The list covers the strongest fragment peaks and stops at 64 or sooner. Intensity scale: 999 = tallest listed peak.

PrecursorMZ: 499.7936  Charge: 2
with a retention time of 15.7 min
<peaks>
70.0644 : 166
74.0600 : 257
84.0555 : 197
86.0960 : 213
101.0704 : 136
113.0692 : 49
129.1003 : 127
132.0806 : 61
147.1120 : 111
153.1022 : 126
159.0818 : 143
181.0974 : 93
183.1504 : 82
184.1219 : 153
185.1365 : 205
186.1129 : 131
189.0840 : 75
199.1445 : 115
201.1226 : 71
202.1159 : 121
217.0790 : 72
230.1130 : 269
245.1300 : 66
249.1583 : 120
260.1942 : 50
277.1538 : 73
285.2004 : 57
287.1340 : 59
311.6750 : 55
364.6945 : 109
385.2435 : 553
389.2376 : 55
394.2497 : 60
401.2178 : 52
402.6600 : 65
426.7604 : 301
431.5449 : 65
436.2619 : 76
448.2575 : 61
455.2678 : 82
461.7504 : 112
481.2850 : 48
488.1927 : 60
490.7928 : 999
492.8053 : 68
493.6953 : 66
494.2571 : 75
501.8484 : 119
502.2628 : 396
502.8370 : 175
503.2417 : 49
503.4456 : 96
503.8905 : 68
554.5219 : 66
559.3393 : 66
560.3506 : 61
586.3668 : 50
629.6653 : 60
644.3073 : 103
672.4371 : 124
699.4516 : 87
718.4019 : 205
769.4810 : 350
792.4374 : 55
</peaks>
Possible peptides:
1. AGTPLGLELK, probability 99%
Cleavages seen: 5 of 9
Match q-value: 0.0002
Source protein: Adenylate kinase (adk, P0A136)
Protein's organism: Pseudomonas putida
Observed mass: 997.573 Da
Explained peaks:
<peaks>
70.0644 : 166 (imm(P))
74.0600 : 257 (imm(T))
84.0555 : 197 (unknown)
86.0960 : 213 (imm(L/I))
101.0704 : 136 (a2)
113.0692 : 49 (unknown)
129.1003 : 127 (y1-H2O)
132.0806 : 61 (unknown)
147.1120 : 111 (y1)
153.1022 : 126 (unknown)
159.0818 : 143 (unknown)
181.0974 : 93 (unknown)
183.1504 : 82 (unknown)
184.1219 : 153 (unknown)
185.1365 : 205 (unknown)
186.1129 : 131 (unknown)
189.0840 : 75 (unknown)
199.1445 : 115 (unknown)
201.1226 : 71 (unknown)
202.1159 : 121 (a3)
217.0790 : 72 (unknown)
230.1130 : 269 (b3)
245.1300 : 66 (unknown)
249.1583 : 120 (unknown)
260.1942 : 50 (y2)
277.1538 : 73 (unknown)
285.2004 : 57 (unknown)
287.1340 : 59 (unknown)
311.6750 : 55 (unknown)
364.6945 : 109 (unknown)
385.2435 : 553 (y7++)
389.2376 : 55 (y3)
394.2497 : 60 (unknown)
401.2178 : 52 (unknown)
402.6600 : 65 (unknown)
426.7604 : 301 (y8-H2O++)
431.5449 : 65 (unknown)
436.2619 : 76 (unknown)
448.2575 : 61 (unknown)
455.2678 : 82 (y9-H2O++)
461.7504 : 112 (unknown)
481.2850 : 48 (unknown)
488.1927 : 60 (unknown)
490.7928 : 999 (precursor-H2O++)
492.8053 : 68 (unknown)
493.6953 : 66 (unknown)
494.2571 : 75 (unknown)
501.8484 : 119 (unknown)
502.2628 : 396 (unknown)
502.8370 : 175 (unknown)
503.2417 : 49 (unknown)
503.4456 : 96 (unknown)
503.8905 : 68 (unknown)
554.5219 : 66 (unknown)
559.3393 : 66 (y5)
560.3506 : 61 (unknown)
586.3668 : 50 (unknown)
629.6653 : 60 (unknown)
644.3073 : 103 (unknown)
672.4371 : 124 (unknown)
699.4516 : 87 (unknown)
718.4019 : 205 (unknown)
769.4810 : 350 (y7)
792.4374 : 55 (unknown)
</peaks>

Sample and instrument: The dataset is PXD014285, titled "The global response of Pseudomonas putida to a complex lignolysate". Organism: Pseudomonas putida KT2440. Pseudomonas putida KT2440 was grown on a lignin-derived liquor from sorghum biomass (BCD liquor) and on a model aromatic compound to compare global protein responses. Proteomics of cell pellets was compared across culture conditions and growth times. Conditions of this sample: strain: KT2440; material: cell pellet; time: 10 hours. Enzyme: trypsin. Recorded on 6550 iFunnel Q-TOF LC/MS.